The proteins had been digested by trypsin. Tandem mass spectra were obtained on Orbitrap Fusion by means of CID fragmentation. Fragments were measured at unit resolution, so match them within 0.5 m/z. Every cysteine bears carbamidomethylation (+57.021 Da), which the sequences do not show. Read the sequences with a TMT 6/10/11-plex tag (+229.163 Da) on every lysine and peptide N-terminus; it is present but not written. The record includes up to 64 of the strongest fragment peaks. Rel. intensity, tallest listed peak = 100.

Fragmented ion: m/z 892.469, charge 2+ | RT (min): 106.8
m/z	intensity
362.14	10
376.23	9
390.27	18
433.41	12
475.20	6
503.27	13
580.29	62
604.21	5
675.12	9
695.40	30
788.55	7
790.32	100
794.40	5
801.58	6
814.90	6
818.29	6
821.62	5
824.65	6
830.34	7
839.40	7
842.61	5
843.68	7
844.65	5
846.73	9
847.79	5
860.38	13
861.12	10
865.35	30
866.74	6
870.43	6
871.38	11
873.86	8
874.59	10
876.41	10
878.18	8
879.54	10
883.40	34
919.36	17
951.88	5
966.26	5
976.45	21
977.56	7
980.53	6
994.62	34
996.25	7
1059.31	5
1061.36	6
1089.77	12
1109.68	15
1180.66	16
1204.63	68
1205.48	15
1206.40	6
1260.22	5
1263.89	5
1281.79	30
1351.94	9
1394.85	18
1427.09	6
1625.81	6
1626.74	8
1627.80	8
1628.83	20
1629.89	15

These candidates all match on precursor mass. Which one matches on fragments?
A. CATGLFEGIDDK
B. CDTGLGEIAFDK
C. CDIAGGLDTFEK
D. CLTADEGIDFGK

Best fit: D
Matching the b and y ions to the spectrum gives 4 for A, 4 for B, 3 for C and 20 for D.

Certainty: high, 99%
Fragment assignments:
b5 790.32
b9 1204.63
y3 580.29
p-H2O 2+ 883.40
y7 994.62
y4 695.40
y10 1281.79
y6 865.35
b7 976.45
y11 1394.85
b1 390.27
b6 919.36
y9 1180.66
b9 isotope 1205.48
y8 1109.68
b2 503.27
y2 433.41
b8 1089.77
a1 362.14
y1 376.23
a2 475.20
b3 604.21
y10-H2O 1263.89